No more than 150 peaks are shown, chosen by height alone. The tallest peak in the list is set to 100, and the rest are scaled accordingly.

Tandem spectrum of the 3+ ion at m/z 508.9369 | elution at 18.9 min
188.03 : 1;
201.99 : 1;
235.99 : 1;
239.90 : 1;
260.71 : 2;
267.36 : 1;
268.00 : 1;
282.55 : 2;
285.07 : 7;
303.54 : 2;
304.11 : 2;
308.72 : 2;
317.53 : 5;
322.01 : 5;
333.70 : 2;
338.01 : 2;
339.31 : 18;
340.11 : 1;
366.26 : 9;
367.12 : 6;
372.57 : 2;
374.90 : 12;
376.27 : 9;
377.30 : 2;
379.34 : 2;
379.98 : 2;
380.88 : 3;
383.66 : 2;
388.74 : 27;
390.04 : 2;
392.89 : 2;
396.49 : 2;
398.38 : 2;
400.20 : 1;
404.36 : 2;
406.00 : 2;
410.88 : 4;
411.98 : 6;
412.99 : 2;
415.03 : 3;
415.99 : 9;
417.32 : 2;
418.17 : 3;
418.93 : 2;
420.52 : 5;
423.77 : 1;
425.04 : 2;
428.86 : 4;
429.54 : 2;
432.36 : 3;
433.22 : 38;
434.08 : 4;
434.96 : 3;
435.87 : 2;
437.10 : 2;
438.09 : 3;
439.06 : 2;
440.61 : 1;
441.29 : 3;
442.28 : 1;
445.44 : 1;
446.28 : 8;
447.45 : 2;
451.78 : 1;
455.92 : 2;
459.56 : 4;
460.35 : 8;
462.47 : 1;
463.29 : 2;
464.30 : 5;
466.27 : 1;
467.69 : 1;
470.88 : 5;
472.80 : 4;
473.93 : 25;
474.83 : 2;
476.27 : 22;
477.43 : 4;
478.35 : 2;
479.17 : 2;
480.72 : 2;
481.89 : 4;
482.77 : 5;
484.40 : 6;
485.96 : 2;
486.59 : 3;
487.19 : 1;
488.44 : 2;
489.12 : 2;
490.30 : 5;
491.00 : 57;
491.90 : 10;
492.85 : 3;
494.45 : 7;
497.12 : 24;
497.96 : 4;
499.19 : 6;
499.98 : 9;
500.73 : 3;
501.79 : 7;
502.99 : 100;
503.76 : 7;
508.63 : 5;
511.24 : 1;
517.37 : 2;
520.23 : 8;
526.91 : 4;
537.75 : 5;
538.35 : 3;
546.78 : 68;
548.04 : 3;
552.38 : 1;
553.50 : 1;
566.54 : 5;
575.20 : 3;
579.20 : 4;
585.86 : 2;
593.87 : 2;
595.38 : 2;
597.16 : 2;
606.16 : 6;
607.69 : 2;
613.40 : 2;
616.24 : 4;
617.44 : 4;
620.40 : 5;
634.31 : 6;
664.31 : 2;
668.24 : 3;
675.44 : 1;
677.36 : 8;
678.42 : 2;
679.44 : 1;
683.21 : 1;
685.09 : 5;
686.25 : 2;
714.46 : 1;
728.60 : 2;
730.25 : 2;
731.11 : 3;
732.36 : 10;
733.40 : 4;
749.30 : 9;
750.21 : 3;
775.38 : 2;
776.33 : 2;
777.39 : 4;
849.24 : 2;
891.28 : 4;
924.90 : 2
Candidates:
1. HSAPVNAVDNSGK[+229.1629], probability 99%
Modified residues: a TMT 6/10/11-plex tag on K13
Elemental formula: C61[13C]4H106N19[15N]O22
Monoisotopic mass: 1523.7895 Da
Intensity explained: 26%
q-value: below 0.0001
Protein: Serine/threonine-protein phosphatase 6 regulatory ankyrin repeat subunit B (ANKRD44, Q8N8A2)
Neutral mass: 1523.789 Da
Residues whose order the peaks leave open: H1-A7
Assignments: b(11)^2 = 546.78, y(2) = 433.22, b(8)^2 = 388.74, b(7)^2 = 339.31, y(5)-NH3 = 732.36, y(5) = 749.30, y(1) = 376.27, b(7) = 677.36, y(3) = 520.23, y(4) = 634.31, y(2) M+1 = 434.08, y(5)-NH3 M+1 = 733.40, b(9) = 891.28, y(5) M+1 = 750.21, b(8) = 776.33, b(7) M+1 = 678.42, y(1) M+1 = 377.30

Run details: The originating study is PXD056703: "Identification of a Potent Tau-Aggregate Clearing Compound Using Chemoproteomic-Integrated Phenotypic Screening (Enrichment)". Material from Homo sapiens was analysed. Live SH-SY5Y cells treated with probe (5 µM) ± competitor (25 µM) 30 min; lysis, CuAAC click to biotin-azide, MeOH/CHCl3 precipitation, reduction/alkylation, streptavidin enrichment, on-bead trypsin digestion, TMT labelling, fractionation; Orbitrap Fusion Lumos. Proteins were cut into peptides with trypsin. Spectra were acquired by CID fragmentation; the instrument was Orbitrap Fusion Lumos. MS2 resolution: low (0.5 m/z tolerance).